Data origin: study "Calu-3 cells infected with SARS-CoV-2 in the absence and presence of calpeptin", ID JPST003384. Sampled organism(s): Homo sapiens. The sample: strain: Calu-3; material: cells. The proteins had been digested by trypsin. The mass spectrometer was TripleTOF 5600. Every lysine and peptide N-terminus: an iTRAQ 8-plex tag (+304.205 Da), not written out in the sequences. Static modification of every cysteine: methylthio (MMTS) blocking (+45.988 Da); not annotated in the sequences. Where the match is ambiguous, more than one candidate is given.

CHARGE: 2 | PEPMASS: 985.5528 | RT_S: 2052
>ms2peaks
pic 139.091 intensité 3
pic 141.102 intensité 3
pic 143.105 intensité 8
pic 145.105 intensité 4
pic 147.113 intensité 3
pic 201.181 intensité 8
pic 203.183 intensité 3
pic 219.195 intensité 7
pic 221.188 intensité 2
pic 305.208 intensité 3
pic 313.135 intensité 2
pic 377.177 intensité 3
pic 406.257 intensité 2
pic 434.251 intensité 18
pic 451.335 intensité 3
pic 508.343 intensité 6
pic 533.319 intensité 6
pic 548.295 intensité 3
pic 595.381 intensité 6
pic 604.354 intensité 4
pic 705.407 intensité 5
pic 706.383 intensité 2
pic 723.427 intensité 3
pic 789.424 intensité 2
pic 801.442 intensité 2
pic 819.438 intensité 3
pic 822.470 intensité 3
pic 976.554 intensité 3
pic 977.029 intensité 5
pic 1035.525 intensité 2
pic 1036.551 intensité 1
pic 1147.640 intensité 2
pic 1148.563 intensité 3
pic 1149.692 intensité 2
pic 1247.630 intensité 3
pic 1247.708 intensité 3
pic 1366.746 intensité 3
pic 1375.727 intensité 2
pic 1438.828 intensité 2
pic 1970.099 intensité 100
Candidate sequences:
1. EVATNSELVQSGK - 99%
PTMs: only the fixed ones | Bond coverage: 9 of 12 | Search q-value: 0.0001
Ions assigned:
406.257: a1+
434.251: b1+
508.343: y2+
533.319: b2+
595.381: y3+
604.354: b3+
705.407: b4+
723.427: y4+
801.442: b5-H2O+
819.438: b5+
976.554: precursor-H2O++
977.029: precursor-NH3++
1035.525: b7+
1247.708: y9-H2O+
1366.746: y10+
1375.727: b10+
1970.099: precursor+